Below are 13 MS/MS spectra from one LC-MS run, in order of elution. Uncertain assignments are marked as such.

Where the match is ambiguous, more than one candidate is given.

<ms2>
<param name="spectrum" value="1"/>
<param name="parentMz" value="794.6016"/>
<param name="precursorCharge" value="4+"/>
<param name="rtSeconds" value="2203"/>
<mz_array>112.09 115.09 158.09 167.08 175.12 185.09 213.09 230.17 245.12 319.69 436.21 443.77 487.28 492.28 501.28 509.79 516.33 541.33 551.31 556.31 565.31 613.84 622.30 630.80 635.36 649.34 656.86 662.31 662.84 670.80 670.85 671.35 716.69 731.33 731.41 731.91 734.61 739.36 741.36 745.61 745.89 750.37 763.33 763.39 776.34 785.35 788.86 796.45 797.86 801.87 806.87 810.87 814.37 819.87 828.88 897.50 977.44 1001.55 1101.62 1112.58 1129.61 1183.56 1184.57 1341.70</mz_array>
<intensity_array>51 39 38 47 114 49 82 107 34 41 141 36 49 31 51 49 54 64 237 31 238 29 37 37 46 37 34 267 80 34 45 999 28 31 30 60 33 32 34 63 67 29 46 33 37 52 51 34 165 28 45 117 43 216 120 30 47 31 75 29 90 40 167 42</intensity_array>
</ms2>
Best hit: (+229.16)-ATRPASTSQPDPS(+79.97)PDRSANTS(+79.97)PESSSR (0.55); (+229.16)-ATRPASTSQPDPSPDRS(+79.97)ANTS(+79.97)PESSSR (0.15); (+229.16)-ATRPASTSQPDPSPDRSANT(+79.97)S(+79.97)PESSSR (0.10)
The doubt is over which residue is modified.
Fragment matches (top candidate): Imm-R-NH3 at 112.09, y1-NH3 at 158.09, y1 at 175.12, int PD-CO at 185.09, int PD at 213.09, cleaved tag at 230.17, y2-NH3 at 245.12, b4-NH3++ at 319.69, y4 at 436.21, b8-H2O++ at 492.28, b8++ at 501.28, b3-NH3 at 541.33, b9-H2O++ at 556.31, b9++ at 565.31, b10++ at 613.84, y12-H3PO4++ at 630.80, y6 at 662.31, b11-NH3++ at 662.84, b11++ at 671.35, y7-H3PO4 at 731.33, b6-NH3 at 796.45, b7-NH3 at 897.50, b8 at 1001.55, a9 at 1101.62, b9-NH3 at 1112.58, b9 at 1129.61, b11 at 1341.70

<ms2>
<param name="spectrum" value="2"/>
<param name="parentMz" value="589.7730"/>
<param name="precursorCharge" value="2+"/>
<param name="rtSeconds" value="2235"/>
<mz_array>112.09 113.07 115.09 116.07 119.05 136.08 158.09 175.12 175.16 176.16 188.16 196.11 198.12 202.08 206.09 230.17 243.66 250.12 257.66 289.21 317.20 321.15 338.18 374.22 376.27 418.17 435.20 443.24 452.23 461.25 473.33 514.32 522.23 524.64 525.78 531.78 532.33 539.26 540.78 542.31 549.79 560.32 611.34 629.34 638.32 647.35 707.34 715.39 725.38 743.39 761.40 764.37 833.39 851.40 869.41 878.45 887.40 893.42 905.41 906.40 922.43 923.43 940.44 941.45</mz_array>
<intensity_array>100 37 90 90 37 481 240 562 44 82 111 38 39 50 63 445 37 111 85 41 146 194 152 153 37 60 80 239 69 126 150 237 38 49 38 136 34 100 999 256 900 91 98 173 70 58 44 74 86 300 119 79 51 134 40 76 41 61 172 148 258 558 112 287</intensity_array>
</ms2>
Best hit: (+229.16)-SGS(+79.97)VSNYR (0.95)
Elemental formula: C43[13C]4H77N13[15N]O19P
Monoisotopic mass: 1177.5332 Da
Cleavages seen: 7 of 7
Protein match: 5'-AMP-activated protein kinase catalytic subunit alpha-1 (PRKAA1, Q13131)
Fragment matches: Imm-R-NH3 at 112.09, Imm-Y at 136.08, y1-NH3 at 158.09, y1 at 175.12, int SN at 202.08, cleaved tag at 230.17, a1 at 289.21, b1 at 317.20, y2-NH3 at 321.15, y2 at 338.18, b2 at 374.22, y3-NH3 at 435.20, b3-H3PO4 at 443.24, y3 at 452.23, y4-NH3 at 522.23, y4 at 539.26, precursor-H3PO4++ at 540.78, b4-H3PO4 at 542.31, b5-H3PO4 at 629.34, y5 at 638.32, y6-H3PO4 at 707.34, b6-H3PO4 at 743.39, y7-H3PO4 at 764.37

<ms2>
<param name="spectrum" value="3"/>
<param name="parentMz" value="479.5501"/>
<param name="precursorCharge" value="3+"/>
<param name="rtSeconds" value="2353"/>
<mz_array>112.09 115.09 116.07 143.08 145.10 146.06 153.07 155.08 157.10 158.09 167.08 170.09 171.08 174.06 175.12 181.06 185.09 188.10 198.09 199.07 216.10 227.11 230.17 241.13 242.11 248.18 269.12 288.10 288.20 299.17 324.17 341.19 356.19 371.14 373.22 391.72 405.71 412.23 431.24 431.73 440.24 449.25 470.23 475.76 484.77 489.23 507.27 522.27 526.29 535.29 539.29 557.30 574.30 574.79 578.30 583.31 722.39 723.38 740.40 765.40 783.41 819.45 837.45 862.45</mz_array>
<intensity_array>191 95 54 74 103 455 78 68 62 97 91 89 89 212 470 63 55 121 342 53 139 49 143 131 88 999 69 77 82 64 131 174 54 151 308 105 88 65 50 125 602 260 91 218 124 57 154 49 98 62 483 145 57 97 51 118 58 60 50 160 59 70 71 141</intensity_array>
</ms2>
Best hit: (+42.01)-MNTAPS(+79.97)RPSPTR (0.55); (+42.01)-MNTAPSRPS(+79.97)PTR (0.40)
The doubt is over which residue is modified.
Protein match: Nuclear receptor coactivator 5 (NCOA5, Q9HCD5)
Fragment matches (top candidate): Imm-R-NH3 at 112.09, a1 at 146.06, y1-NH3 at 158.09, b1 at 174.06, y1 at 175.12, b2 at 288.10, int RPS at 341.19, y3-NH3 at 356.19, b3-H2O at 371.14, y3 at 373.22, y7-H3PO4++ at 391.72, y8-H3PO4++ at 440.24, y9-H3PO4++ at 475.76, y8++ at 489.23, y10-H3PO4++ at 526.29, y5-H2O at 539.29, y5 at 557.30, y11-H3PO4++ at 583.31

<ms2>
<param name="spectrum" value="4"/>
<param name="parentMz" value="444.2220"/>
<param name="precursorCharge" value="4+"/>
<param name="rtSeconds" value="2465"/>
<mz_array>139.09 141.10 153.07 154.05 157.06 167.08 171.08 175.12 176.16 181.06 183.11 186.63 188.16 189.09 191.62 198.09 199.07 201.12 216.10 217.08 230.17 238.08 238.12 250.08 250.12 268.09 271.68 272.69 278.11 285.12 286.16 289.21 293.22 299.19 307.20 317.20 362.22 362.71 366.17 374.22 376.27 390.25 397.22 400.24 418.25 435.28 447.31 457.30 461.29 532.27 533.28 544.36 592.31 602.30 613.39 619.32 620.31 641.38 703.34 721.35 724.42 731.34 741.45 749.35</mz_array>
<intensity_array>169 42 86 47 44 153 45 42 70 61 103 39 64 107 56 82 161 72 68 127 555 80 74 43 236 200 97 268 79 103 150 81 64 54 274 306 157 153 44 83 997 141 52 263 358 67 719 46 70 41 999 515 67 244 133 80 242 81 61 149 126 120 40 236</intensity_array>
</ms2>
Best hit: (+229.16)-STDSEVSQS(+79.97)PAK(+229.16) (0.90); (+229.16)-STDSEVS(+79.97)QSPAK(+229.16) (0.05)
The doubt is over which residue is modified.
Elemental formula: C65[13C]8H123N16[15N]2O30P
Monoisotopic mass: 1772.8599 Da
Cleavages seen: 8 of 11
Protein match: CCR4-NOT transcription complex subunit 3 (CNOT3, O75175)
Fragment matches (top candidate): int TD-CO at 189.09, int SQ-H2O at 198.09, int TD-H2O at 199.07, int SQ at 216.10, int TD at 217.08, cleaved tag at 230.17, y3++ at 272.69, a1 at 289.21, y4-H3PO4++ at 307.20, b1 at 317.20, y1 at 376.27, a2 at 390.25, b2-H2O at 400.24, b2 at 418.25, y2 at 447.31, b3 at 533.28, y3 at 544.36, a4 at 592.31, b4-H2O at 602.30, y4-H3PO4 at 613.39, b4 at 620.31, a5 at 721.35, b5-H2O at 731.34, y5-H3PO4 at 741.45, b5 at 749.35

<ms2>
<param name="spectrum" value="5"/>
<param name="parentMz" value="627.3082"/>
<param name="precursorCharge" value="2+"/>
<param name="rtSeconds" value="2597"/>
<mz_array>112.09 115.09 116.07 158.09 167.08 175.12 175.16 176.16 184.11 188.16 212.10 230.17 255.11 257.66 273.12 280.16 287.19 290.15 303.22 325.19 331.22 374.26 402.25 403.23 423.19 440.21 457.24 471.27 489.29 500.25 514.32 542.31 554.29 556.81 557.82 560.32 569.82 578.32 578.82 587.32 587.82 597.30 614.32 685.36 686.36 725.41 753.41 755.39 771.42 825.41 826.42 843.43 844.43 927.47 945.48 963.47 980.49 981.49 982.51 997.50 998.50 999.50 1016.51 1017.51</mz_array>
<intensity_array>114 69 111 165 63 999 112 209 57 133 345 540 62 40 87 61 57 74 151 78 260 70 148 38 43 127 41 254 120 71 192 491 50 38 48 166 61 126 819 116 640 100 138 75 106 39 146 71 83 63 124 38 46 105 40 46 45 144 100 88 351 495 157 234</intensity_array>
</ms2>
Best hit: (+229.16)-TAS(+79.97)APNLDR (0.99)
Elemental formula: C46[13C]4H86N14[15N]O20P
Monoisotopic mass: 1252.6016 Da
Cleavages seen: 7 of 8
Protein match: Isoform 2 of Liprin-beta-1 (PPFIBP1, Q86W92-2)
Fragment matches: Imm-R-NH3 at 112.09, y1-NH3 at 158.09, y1 at 175.12, cleaved tag at 230.17, y2-NH3 at 273.12, y2 at 290.15, a1 at 303.22, int PNL at 325.19, b1 at 331.22, a2 at 374.26, b2 at 402.25, y3 at 403.23, int PNLD at 440.21, b3-H3PO4 at 471.27, y4-NH3 at 500.25, b4-H3PO4 at 542.31, precursor-H3PO4++ at 578.32, y5-NH3 at 597.30, y5 at 614.32, y6 at 685.36, b6-H3PO4 at 753.41, y8-H3PO4 at 825.41

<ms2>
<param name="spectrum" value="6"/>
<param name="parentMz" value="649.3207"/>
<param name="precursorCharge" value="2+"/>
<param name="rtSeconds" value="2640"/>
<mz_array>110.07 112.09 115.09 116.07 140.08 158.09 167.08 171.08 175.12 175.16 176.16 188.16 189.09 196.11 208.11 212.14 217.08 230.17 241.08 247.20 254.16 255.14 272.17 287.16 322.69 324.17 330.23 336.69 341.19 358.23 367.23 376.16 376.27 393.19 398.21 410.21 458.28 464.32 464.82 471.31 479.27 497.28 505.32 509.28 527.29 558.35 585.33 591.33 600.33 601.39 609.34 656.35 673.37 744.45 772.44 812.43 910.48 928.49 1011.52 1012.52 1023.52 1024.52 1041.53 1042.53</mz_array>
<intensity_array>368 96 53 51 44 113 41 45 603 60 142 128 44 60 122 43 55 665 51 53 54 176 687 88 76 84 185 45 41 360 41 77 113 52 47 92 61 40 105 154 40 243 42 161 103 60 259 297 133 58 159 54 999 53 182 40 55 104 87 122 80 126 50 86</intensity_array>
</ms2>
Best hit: (+229.16)-QLSDVSS(+79.97)PR (0.98)
Elemental formula: C48[13C]4H90N14[15N]O21P
Monoisotopic mass: 1296.6278 Da
Cleavages seen: 7 of 8
Protein match: Ankycorbin (RAI14, Q9P0K7)
Fragment matches: Imm-R-NH3 at 112.09, y1-NH3 at 158.09, y1 at 175.12, cleaved tag at 230.17, y2-H2O at 254.16, y2-NH3 at 255.14, y2 at 272.17, a1 at 330.23, y3-H3PO4 at 341.19, b1 at 358.23, b2 at 471.31, y5-H3PO4 at 527.29, b3 at 558.35, precursor-H3PO4++ at 600.33, b4-NH3 at 656.35, b4 at 673.37, a5 at 744.45, b5 at 772.44, b7-H3PO4 at 928.49

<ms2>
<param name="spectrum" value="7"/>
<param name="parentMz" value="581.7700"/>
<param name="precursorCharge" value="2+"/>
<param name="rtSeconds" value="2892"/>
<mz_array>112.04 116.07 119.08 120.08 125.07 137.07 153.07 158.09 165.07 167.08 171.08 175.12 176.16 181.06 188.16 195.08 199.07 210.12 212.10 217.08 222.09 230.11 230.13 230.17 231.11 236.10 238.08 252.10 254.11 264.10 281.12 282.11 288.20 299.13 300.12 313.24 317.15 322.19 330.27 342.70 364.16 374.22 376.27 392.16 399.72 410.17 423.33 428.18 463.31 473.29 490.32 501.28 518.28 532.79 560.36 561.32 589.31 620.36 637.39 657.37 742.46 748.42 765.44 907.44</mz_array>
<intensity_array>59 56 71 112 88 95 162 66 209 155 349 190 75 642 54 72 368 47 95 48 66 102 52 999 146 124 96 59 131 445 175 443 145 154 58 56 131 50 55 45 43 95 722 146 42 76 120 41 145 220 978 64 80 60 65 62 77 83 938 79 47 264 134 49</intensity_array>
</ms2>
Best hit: (+42.01)-S(+79.97)STQFNK(+229.16) (0.65); (+42.01)-SS(+79.97)TQFNK(+229.16) (0.15); (+42.01)-SST(+79.97)QFNK(+229.16) (0.15)
The doubt is over which residue is modified.
Protein match: Calponin-2 (CNN2, Q99439)
Fragment matches (top candidate): Imm-F at 120.08, b2-H3PO4 at 199.07, cleaved tag at 230.17, int STQ-H2O at 299.13, b3-H3PO4 at 300.12, int STQ at 317.15, y1 at 376.27, b4-H3PO4 at 428.18, y2-NH3 at 473.29, y2 at 490.32, precursor-H3PO4++ at 532.79, y3-NH3 at 620.36, y3 at 637.39, y4-NH3 at 748.42, y4 at 765.44

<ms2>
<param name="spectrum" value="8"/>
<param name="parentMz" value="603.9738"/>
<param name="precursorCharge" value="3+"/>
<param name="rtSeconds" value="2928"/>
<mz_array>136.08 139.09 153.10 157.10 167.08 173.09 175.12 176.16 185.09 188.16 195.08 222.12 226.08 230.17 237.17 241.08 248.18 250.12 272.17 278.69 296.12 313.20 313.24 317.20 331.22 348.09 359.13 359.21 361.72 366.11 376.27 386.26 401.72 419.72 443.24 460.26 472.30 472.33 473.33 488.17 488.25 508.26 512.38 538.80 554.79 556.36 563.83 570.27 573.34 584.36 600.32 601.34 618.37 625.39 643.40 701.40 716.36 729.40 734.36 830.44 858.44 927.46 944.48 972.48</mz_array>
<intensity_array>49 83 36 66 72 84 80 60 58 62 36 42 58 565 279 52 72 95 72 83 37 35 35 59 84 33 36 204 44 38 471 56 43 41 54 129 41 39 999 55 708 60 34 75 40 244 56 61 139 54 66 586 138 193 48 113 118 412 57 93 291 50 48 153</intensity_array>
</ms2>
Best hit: (+229.16)-EELQENPST(+79.97)PK(+229.16) (0.98)
Elemental formula: C69[13C]8H127N16[15N]2O29P
Monoisotopic mass: 1808.8963 Da
Cleavages seen: 8 of 10
Protein match: Serine/threonine-protein kinase TAO2 (TAOK2, Q9UL54)
Fragment matches: int PS-CO at 157.10, int PS-H2O at 167.08, int PS at 185.09, cleaved tag at 230.17, y2++ at 237.17, y3-H3PO4++ at 278.69, a1 at 331.22, int PST(+79.97)-H2O at 348.09, b1 at 359.21, int PST(+79.97) at 366.11, y1 at 376.27, y5++ at 419.72, a2 at 460.26, y2 at 473.33, b2 at 488.25, y3-H3PO4 at 556.36, a3 at 573.34, b3 at 601.34, y4-H3PO4 at 643.40, a4 at 701.40, b4 at 729.40, a5 at 830.44, b5 at 858.44, a6 at 944.48, b6 at 972.48

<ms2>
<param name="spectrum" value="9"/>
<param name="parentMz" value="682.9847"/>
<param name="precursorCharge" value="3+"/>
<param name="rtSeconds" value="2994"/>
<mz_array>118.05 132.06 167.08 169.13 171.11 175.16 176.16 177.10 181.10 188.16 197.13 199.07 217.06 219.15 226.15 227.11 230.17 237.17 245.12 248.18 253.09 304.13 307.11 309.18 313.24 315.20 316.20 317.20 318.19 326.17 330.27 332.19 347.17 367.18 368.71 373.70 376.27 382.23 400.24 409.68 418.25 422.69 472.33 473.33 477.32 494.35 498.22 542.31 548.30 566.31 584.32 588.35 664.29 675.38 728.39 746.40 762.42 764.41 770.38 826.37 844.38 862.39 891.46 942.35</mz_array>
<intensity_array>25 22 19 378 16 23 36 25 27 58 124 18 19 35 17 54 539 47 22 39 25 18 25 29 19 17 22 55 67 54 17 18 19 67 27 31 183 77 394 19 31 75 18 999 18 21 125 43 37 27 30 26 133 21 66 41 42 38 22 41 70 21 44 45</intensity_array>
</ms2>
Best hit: (+229.16)-ST(+79.97)PS(+79.97)PTPVESSDPK(+229.16) (0.50); (+229.16)-ST(+79.97)PSPT(+79.97)PVESSDPK(+229.16) (0.40)
The doubt is over which residue is modified.
Protein match: Zinc finger protein 358 (ZNF358, Q9NW07)
Fragment matches (top candidate): int PV-CO at 169.13, int PV at 197.13, cleaved tag at 230.17, y2++ at 237.17, b1 at 317.20, int PVE at 326.17, y1 at 376.27, b2-H3PO4 at 400.24, y2 at 473.33, b2 at 498.22, y3 at 588.35, b4-H3PO4 at 664.29, y4 at 675.38, y5 at 762.42, b6-H3PO4 at 862.39, y6 at 891.46, b6-H2O at 942.35

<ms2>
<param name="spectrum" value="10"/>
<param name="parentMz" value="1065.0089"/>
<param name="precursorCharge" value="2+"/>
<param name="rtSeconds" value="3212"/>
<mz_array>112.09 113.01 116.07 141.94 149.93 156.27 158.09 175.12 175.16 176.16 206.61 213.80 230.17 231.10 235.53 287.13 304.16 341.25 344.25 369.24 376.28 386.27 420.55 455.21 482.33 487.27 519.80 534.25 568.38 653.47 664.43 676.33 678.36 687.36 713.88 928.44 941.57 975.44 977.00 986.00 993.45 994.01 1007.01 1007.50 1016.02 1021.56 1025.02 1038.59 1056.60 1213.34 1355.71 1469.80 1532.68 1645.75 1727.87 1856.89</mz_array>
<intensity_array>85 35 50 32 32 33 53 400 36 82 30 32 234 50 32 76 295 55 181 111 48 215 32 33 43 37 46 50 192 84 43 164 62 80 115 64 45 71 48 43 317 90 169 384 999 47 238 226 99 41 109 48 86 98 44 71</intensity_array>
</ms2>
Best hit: (+229.16)-RLS(+79.97)LGQGDSTEAATEER (0.85); (+229.16)-RLSLGQGDS(+79.97)TEAATEER (0.10)
The doubt is over which residue is modified.
Elemental formula: C80[13C]4H143N25[15N]O36P
Monoisotopic mass: 2128.0000 Da
Cleavages seen: 6 of 16
Protein match: Protein FAM83H (FAM83H, Q6ZRV2)
Fragment matches (top candidate): Imm-R-NH3 at 112.09, y1-NH3 at 158.09, y1 at 175.12, cleaved tag at 230.17, int TE at 231.10, y2-NH3 at 287.13, y2 at 304.16, b1 at 386.27, b2-NH3 at 482.33, b8-H3PO4++ at 519.80, y4 at 534.25, b3-H3PO4 at 568.38, y6 at 676.33, b11-H3PO4++ at 678.36, b12-H3PO4++ at 713.88, y9-H2O at 975.44, y9 at 993.45, precursor-H3PO4++ at 1016.02, b8-H3PO4 at 1038.59, b11-H3PO4 at 1355.71, y15-H3PO4 at 1532.68, y16-H3PO4 at 1645.75, b15-H3PO4 at 1727.87

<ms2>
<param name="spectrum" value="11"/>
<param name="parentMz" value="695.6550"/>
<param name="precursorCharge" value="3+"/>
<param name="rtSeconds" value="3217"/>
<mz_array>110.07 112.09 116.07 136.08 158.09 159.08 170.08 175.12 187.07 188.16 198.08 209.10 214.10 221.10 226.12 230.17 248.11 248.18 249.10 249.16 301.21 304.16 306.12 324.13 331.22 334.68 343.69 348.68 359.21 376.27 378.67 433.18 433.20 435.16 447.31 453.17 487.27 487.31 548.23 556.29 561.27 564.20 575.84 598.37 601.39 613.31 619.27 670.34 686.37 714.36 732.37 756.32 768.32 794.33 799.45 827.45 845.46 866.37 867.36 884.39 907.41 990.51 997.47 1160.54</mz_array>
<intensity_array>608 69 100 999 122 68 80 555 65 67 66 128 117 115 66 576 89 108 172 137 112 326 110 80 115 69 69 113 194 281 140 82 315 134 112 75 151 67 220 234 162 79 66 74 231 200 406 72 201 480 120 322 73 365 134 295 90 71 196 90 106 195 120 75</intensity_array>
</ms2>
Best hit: (+229.16)-EQS(+79.97)GTIYLQHADEER (0.95)
Elemental formula: C82[13C]4H135N23[15N]O34P
Monoisotopic mass: 2083.9415 Da
Cleavages seen: 11 of 14
Protein match: Nuclear pore glycoprotein p62 (NUP62, P37198)
Fragment matches: Imm-H at 110.07, Imm-R-NH3 at 112.09, Imm-Y at 136.08, y1-NH3 at 158.09, int GT at 159.08, y1 at 175.12, int AD at 187.07, int HA at 209.10, cleaved tag at 230.17, y2 at 304.16, int HAD at 324.13, a1 at 331.22, b1 at 359.21, y6++ at 378.67, y3 at 433.20, int HADE at 453.17, b2 at 487.27, y4 at 548.23, b3-H3PO4 at 556.29, b4-H3PO4 at 613.31, y5 at 619.27, b5-H3PO4 at 714.36, y6 at 756.32, b5-H2O at 794.33, b6-H3PO4 at 827.45, y7-H2O at 866.37, y7-NH3 at 867.36, y7 at 884.39, b6-H2O at 907.41, b7-H3PO4 at 990.51, y8 at 997.47, y9 at 1160.54

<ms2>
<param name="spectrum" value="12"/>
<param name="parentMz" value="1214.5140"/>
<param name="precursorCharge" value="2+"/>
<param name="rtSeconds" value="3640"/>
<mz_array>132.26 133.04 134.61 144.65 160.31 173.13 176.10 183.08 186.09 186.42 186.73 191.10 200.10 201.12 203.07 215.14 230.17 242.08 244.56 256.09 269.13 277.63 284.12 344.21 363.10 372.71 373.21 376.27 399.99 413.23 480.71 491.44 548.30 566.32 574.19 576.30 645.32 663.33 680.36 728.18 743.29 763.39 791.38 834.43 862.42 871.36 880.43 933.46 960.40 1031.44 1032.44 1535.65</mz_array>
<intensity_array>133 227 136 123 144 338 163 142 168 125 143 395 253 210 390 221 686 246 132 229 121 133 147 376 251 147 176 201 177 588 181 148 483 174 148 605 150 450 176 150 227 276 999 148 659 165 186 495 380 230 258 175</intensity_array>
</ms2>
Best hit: (+229.16)-GGS(+79.97)YSQAAC(+57.02)SDSAQGSDVSLTA (0.90)
Elemental formula: C91[13C]4H152N26[15N]O43PS
Monoisotopic mass: 2427.0100 Da
Cleavages seen: 4 of 21
Protein match: HLA class I histocompatibility antigen, B alpha chain (HLA-B, P01889)
Fragment matches: Imm-C(cam) at 133.04, int SL-CO at 173.13, int QG at 186.09, y2 at 191.10, int QA at 200.10, int SL at 201.12, int SD at 203.07, int LT at 215.14, cleaved tag at 230.17, b2 at 344.21, int C(+57.02)SD at 363.10, y4-H2O at 373.21, b3-H3PO4 at 413.23, b4-H3PO4 at 576.30, b5-H3PO4 at 663.33, b5-H2O at 743.29, b6-H3PO4 at 791.38, b7-H3PO4 at 862.42, b6-H2O at 871.36, b8-H3PO4 at 933.46, b7 at 960.40, b8 at 1031.44

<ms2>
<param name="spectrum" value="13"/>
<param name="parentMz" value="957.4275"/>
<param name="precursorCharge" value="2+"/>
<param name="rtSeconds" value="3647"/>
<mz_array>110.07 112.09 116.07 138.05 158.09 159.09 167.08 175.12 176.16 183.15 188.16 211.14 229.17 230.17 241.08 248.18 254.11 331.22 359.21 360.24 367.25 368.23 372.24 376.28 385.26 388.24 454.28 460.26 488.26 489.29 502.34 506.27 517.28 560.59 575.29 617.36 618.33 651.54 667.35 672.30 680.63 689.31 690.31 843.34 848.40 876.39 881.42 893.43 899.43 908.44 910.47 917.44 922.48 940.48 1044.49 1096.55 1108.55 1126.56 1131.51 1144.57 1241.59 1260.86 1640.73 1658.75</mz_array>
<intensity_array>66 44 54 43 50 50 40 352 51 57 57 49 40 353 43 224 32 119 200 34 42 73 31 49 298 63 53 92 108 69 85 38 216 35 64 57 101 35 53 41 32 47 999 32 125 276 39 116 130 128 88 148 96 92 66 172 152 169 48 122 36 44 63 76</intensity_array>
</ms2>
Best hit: (+229.16)-EESDWPASGSSS(+79.97)PLR (0.95)
Elemental formula: C75[13C]4H122N20[15N]O32P
Monoisotopic mass: 1912.8407 Da
Cleavages seen: 9 of 14
Protein match: PHD finger protein 23 (PHF23, Q9BUL5)
Fragment matches: Imm-R-NH3 at 112.09, y1-NH3 at 158.09, Imm-W at 159.09, y1 at 175.12, int PL-CO at 183.15, int PL at 211.14, cleaved tag at 230.17, a1 at 331.22, b1 at 359.21, y3-H2O at 367.25, y3-NH3 at 368.23, y3 at 385.26, y4-H3PO4 at 454.28, a2 at 460.26, b2 at 488.26, b3 at 575.29, b4-H2O at 672.30, b4 at 690.31, a5 at 848.40, b5 at 876.39, precursor-H3PO4++ at 908.44, y10-H3PO4 at 940.48, b7 at 1044.49, y11-H3PO4 at 1126.56, b8 at 1131.51, y12-H3PO4 at 1241.59

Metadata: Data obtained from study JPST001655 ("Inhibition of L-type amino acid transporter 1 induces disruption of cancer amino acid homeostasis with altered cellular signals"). Source organism: Homo sapiens. The proteins had been digested by trypsin. Measurements were performed with Q Exactive as the instrument.